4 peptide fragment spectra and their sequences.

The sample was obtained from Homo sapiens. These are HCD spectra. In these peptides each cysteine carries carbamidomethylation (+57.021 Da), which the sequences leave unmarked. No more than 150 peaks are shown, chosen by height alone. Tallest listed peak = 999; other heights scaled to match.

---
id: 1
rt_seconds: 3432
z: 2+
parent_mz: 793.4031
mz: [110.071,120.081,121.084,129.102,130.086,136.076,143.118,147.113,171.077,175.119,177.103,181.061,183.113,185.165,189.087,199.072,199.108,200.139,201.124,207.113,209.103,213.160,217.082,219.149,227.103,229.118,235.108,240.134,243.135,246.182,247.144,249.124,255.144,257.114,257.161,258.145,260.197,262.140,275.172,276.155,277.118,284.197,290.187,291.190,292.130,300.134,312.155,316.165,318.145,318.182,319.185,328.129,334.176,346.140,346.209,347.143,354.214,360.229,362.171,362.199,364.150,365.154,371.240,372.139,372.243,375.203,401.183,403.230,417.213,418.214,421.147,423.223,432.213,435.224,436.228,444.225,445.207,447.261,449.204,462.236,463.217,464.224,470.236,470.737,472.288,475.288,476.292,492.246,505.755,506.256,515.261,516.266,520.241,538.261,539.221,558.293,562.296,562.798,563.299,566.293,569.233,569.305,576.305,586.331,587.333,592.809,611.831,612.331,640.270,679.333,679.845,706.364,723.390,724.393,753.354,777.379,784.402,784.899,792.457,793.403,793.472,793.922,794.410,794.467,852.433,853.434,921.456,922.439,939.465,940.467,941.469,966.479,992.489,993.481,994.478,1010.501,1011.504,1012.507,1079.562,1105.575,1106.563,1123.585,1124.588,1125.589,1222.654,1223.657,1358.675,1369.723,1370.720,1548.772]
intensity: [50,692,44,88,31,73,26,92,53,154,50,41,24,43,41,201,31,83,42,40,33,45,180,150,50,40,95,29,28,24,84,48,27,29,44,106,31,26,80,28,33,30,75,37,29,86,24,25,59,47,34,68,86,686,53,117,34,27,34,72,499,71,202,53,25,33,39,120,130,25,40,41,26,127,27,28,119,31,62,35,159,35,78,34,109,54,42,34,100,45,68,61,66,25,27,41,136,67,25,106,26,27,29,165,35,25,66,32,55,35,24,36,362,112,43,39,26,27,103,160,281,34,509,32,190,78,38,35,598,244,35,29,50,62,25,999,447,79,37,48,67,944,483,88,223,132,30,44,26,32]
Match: ESFVLASEHNTPVR
Match probability: 99%
Lower-ranked matches: none close
Share of listed intensity explained: 72%; Bond coverage: 11 of 13
Ion assignments: 175.12 -> y1 | 371.24 -> y3 | 472.29 -> y4 | 586.33 -> y5 | 723.39 -> y6 | 852.43 -> y7 | 939.47 -> y8 | 470.24 -> y8²⁺ | 1010.50 -> y9 | 505.76 -> y9²⁺ | 1123.59 -> y10 | 562.30 -> y10²⁺ | 1222.65 -> y11 | 611.83 -> y11²⁺ | 1369.72 -> y12 | 217.08 -> b2 | 364.15 -> b3 | 463.22 -> b4 | 576.31 -> b5 | 257.16 -> y2-NH3 | 354.21 -> y3-NH3 | 569.31 -> y5-NH3 | 706.36 -> y6-NH3 | 921.46 -> y8-H2O | 922.44 -> y8-NH3 | 992.49 -> y9-H2O | 993.48 -> y9-NH3 | 1105.58 -> y10-H2O | 1106.56 -> y10-NH3 | 199.07 -> b2-H2O | 346.14 -> b3-H2O | 445.21 -> b4-H2O | 558.29 -> b5-H2O | 189.09 -> a2 | 435.22 -> a4 | 784.40 -> prec-H2O²⁺ | 793.40 -> prec²⁺ | 185.17 -> internal VL-CO | 199.11 -> internal TP | 207.11 -> internal SF-CO | 213.16 -> internal VL | 219.15 -> internal FV-CO | 235.11 -> internal SF | 247.14 -> internal FV | 284.20 -> internal VLA | 316.17 -> internal SFV-H2O | 334.18 -> internal SFV | 360.23 -> internal FVL | 447.26 -> internal SFVL | 110.07 -> imm. H | 120.08 -> imm. F | 121.08 -> imm. F 13C | 347.14 -> b3-H2O 13C | 365.15 -> b3 13C | 372.24 -> y3 13C | 436.23 -> a4 13C | 464.22 -> b4 13C | 470.74 -> y8²⁺ 13C | 506.26 -> y9²⁺ 13C | 562.80 -> y10²⁺ 13C | 563.30 -> y10²⁺ 13C2 | 587.33 -> y5 13C | 612.33 -> y11²⁺ 13C | 724.39 -> y6 13C | 784.90 -> prec-H2O²⁺ 13C | 853.43 -> y7 13C | 940.47 -> y8 13C | 941.47 -> y8 13C2 | 994.48 -> y9-NH3 13C | 1011.50 -> y9 13C | 1012.51 -> y9 13C2 | 1124.59 -> y10 13C | 1125.59 -> y10 13C2 | 1223.66 -> y11 13C | 1370.72 -> y12 13C

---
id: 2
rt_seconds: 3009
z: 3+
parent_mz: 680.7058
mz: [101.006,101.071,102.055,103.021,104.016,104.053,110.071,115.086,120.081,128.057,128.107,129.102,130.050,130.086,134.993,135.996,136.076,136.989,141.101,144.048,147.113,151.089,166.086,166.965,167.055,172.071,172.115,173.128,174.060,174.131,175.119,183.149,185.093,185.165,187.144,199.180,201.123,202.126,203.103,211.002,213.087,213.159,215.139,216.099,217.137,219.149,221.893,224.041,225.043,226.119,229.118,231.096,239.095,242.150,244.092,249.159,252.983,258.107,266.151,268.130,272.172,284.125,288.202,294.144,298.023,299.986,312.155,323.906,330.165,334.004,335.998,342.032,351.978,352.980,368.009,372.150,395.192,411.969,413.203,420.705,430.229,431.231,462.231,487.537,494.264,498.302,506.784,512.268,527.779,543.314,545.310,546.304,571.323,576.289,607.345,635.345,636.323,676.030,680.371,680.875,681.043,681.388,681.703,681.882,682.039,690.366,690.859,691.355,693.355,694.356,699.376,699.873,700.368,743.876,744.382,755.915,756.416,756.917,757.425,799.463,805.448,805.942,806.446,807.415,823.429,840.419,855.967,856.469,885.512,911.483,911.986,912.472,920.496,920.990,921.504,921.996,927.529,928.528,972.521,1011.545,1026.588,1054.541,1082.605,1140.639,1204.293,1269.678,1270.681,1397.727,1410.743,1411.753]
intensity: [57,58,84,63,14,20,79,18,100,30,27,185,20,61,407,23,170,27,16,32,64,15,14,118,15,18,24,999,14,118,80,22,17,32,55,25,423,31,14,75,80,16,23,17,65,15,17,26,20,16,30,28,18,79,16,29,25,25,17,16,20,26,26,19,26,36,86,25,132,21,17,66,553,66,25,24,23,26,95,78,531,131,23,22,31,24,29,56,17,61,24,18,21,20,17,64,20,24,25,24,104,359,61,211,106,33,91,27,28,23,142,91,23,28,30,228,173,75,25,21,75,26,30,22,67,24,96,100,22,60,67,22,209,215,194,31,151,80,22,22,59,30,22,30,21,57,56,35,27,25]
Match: TVETVIQENVGAQKIPGEK
Match probability: 99%
Lower-ranked matches: none close
Share of listed intensity explained: 55%; Bond coverage: 13 of 18
Ion assignments: 147.11 -> y1 | 430.23 -> y4 | 543.31 -> y5 | 799.46 -> y7 | 927.53 -> y9 | 1026.59 -> y10 | 1140.64 -> y11 | 1269.68 -> y12 | 635.35 -> y12²⁺ | 1397.73 -> y13 | 699.38 -> y13²⁺ | 755.92 -> y14²⁺ | 805.45 -> y15²⁺ | 855.97 -> y16²⁺ | 920.50 -> y17²⁺ | 201.12 -> b2 | 330.17 -> b3 | 129.10 -> y1-H2O | 130.09 -> y1-NH3 | 690.37 -> y13-H2O²⁺ | 690.86 -> y13-NH3²⁺ | 911.48 -> y17-H2O²⁺ | 312.16 -> b3-H2O | 413.20 -> b4-H2O | 512.27 -> b5-H2O | 173.13 -> a2 | 185.17 -> internal VI-CO | 203.10 -> internal ET-CO | 213.09 -> internal ET-H2O | 213.16 -> internal VI | 216.10 -> internal EN-CO | 229.12 -> internal VE | 231.10 -> internal ET | 242.15 -> internal IQ | 244.09 -> internal EN | 258.11 -> internal QE | 284.13 -> internal PGE | 372.15 -> internal QEN | 101.07 -> imm. Q | 102.06 -> imm. E | 174.13 -> a2 13C | 202.13 -> b2 13C | 431.23 -> y4 13C | 691.36 -> y13-NH3²⁺ 13C | 699.87 -> y13²⁺ 13C | 700.37 -> y13²⁺ 13C2 | 756.42 -> y14²⁺ 13C | 756.92 -> y14²⁺ 13C2 | 757.43 -> y14²⁺ 13C3 | 856.47 -> y16²⁺ 13C | 911.99 -> y17-H2O²⁺ 13C | 920.99 -> y17²⁺ 13C | 928.53 -> y9 13C | 1270.68 -> y12 13C

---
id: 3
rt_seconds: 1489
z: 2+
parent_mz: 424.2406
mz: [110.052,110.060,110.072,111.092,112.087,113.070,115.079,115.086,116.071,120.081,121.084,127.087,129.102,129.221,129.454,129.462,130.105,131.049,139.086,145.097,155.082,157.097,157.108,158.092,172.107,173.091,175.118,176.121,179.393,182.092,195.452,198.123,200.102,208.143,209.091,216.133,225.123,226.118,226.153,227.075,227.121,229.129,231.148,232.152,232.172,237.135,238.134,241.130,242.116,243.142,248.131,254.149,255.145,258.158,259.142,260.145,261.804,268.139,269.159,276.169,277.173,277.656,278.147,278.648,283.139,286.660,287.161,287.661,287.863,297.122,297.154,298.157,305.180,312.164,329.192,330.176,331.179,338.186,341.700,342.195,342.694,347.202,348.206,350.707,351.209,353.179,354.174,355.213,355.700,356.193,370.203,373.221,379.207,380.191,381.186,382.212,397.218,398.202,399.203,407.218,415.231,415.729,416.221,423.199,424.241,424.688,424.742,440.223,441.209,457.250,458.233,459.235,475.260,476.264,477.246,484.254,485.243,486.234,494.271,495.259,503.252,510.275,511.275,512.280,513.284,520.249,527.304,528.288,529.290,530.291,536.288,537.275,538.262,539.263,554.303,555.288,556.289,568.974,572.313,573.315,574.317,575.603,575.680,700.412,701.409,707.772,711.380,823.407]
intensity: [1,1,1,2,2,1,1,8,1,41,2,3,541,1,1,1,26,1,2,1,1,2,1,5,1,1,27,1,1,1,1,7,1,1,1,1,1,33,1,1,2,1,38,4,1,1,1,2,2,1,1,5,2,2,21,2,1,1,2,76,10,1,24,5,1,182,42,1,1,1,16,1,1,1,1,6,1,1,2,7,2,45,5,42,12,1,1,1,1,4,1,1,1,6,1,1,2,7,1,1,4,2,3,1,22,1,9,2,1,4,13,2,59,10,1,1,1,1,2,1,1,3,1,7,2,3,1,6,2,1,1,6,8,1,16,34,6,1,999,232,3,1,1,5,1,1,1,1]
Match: FKPQATR
Match probability: 99%
Lower-ranked matches: none close
Share of listed intensity explained: 74%; Bond coverage: 6 of 6
Ion assignments: 175.12 -> y1 | 347.20 -> y3 | 475.26 -> y4 | 238.13 -> y4²⁺ | 700.41 -> y6 | 350.71 -> y6²⁺ | 276.17 -> b2 | 373.22 -> b3 | 572.31 -> b5 | 286.66 -> b5²⁺ | 157.11 -> y1-H2O | 158.09 -> y1-NH3 | 329.19 -> y3-H2O | 330.18 -> y3-NH3 | 457.25 -> y4-H2O | 458.23 -> y4-NH3 | 229.13 -> y4-H2O²⁺ | 341.70 -> y6-H2O²⁺ | 342.20 -> y6-NH3²⁺ | 258.16 -> b2-H2O | 259.14 -> b2-NH3 | 355.21 -> b3-H2O | 356.19 -> b3-NH3 | 484.25 -> b4-NH3 | 554.30 -> b5-H2O | 555.29 -> b5-NH3 | 277.66 -> b5-H2O²⁺ | 278.15 -> b5-NH3²⁺ | 424.24 -> prec²⁺ | 145.10 -> internal AT-CO | 155.08 -> internal AT-H2O | 172.11 -> internal QA-CO | 173.09 -> internal AT | 198.12 -> internal PQ-CO | 200.10 -> internal QA | 226.12 -> internal PQ | 226.15 -> internal KP | 297.15 -> internal PQA | 398.20 -> internal PQAT | 112.09 -> imm. R-NH3 | 120.08 -> imm. F | 121.08 -> imm. F 13C | 176.12 -> y1 13C | 227.12 -> internal PQ 13C | 260.15 -> b2-NH3 13C | 277.17 -> b2 13C | 278.65 -> b5-NH3²⁺ 13C | 287.16 -> b5²⁺ 13C | 287.66 -> b5²⁺ 13C2 | 298.16 -> internal PQA 13C | 331.18 -> y3-NH3 13C | 342.69 -> y6-NH3²⁺ 13C | 348.21 -> y3 13C | 351.21 -> y6²⁺ 13C | 399.20 -> internal PQAT 13C | 424.74 -> prec²⁺ 13C | 459.24 -> y4-NH3 13C | 476.26 -> y4 13C | 556.29 -> b5-NH3 13C | 573.32 -> b5 13C | 574.32 -> b5 13C2 | 701.41 -> y6 13C

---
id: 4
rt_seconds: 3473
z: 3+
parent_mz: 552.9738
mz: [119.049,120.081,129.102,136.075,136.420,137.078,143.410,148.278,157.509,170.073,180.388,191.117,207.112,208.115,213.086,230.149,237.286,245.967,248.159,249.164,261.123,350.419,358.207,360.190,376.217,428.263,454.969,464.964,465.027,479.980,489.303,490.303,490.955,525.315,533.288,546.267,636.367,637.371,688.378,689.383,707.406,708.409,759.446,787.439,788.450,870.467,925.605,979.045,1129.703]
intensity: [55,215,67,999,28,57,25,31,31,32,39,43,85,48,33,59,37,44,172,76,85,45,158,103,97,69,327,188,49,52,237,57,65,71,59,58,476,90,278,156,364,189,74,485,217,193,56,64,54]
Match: KIWPYVYAFLQTK
Match probability: 99%
Lower-ranked matches: none close
Share of listed intensity explained: 73%; Bond coverage: 9 of 12
Ion assignments: 248.16 -> y2 | 376.22 -> y3 | 489.30 -> y4 | 636.37 -> y5 | 707.41 -> y6 | 870.47 -> y7 | 428.26 -> b3 | 525.32 -> b4 | 688.38 -> b5 | 787.44 -> b6 | 129.10 -> y1-H2O | 230.15 -> y2-H2O | 358.21 -> y3-H2O | 759.45 -> a6 | 261.12 -> internal PY | 360.19 -> internal PYV | 546.27 -> internal WPYV | 120.08 -> imm. F | 136.08 -> imm. Y | 137.08 -> imm. Y 13C | 490.30 -> y4 13C | 637.37 -> y5 13C | 689.38 -> b5 13C | 708.41 -> y6 13C